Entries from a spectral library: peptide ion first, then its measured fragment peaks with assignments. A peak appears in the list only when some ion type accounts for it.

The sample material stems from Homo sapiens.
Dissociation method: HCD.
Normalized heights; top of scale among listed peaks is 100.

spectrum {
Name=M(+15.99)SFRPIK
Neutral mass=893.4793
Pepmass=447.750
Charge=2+
m/z,intensité,attribution
120.082,15,immonium F
129.103,33,y1-H2O
130.087,47,y1-NH3
147.114,44,y1
183.150,6,PI-CO internal
207.081,16,a2
211.145,3,PI internal
235.075,6,b2
269.627,6,b4^2+
318.152,5,b5^2+
357.251,25,y3
365.226,60,y6-H2O^2+
373.200,4,SFR-H2O internal
374.234,3,y6^2+
391.210,5,SFR internal
415.750,100,p-CH4SO^2+
438.744,12,p-H2O^2+
474.249,10,b4-CH4SO
496.329,4,y4-NH3
513.353,22,y4
538.248,14,b4
660.423,57,y5
684.384,26,b6-CH4SO
720.390,26,a6
729.443,11,y6-H2O
730.434,5,y6-NH3
747.456,52,y6
748.384,20,b6
}
Reliability: confident, 99%

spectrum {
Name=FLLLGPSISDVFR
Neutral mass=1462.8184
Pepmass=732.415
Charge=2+
m/z,intensité,attribution
120.081,42,immonium F
143.118,3,LG-CO internal
155.082,3,GP internal
157.097,3,PS-CO internal
158.093,3,y1-NH3
171.113,4,LG internal
173.128,8,SI-CO internal
175.119,14,y1
183.113,4,SI-H2O internal
185.092,3,PS internal
199.181,13,LL-CO internal
201.123,8,SI internal
227.175,12,LL internal
233.165,55,a2
261.160,90,b2
284.197,3,LLG internal
322.187,5,y2
374.244,32,b3
421.255,15,y3
460.746,9,y8^2+
536.282,3,y4
623.314,15,y5
736.400,6,y6
823.431,9,y7
902.478,3,y8-H2O
920.483,57,y8
959.493,5,y9-H2O
960.485,6,y9-NH3
977.504,100,y9
1090.588,43,y10
1203.675,13,y11
}
Reliability: confident, 99%

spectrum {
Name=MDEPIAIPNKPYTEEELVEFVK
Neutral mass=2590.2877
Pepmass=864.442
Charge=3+
m/z,intensité,attribution
120.080,18,immonium F
129.102,45,y1-H2O
130.086,11,y1-NH3
147.113,32,y1
219.080,22,a2
246.180,14,y2
247.074,88,b2
282.181,100,PIA internal
340.197,70,PNK internal
342.128,12,DEP internal
376.116,33,b3
393.249,23,y3
395.264,14,PIAI internal
437.249,8,PNKP internal
473.169,22,b4
522.289,34,y4
621.360,17,y5
657.290,11,b6
734.446,21,y6
805.918,8,y13^2+
806.420,12,y13^2+ isotope
911.467,53,y15^2+
992.526,13,y8
1121.568,13,y9
1222.621,20,y10
1385.682,12,y11
1482.733,99,y12
1821.922,20,y15
1822.929,31,y15 isotope
}
Reliability: fairly confident, 90%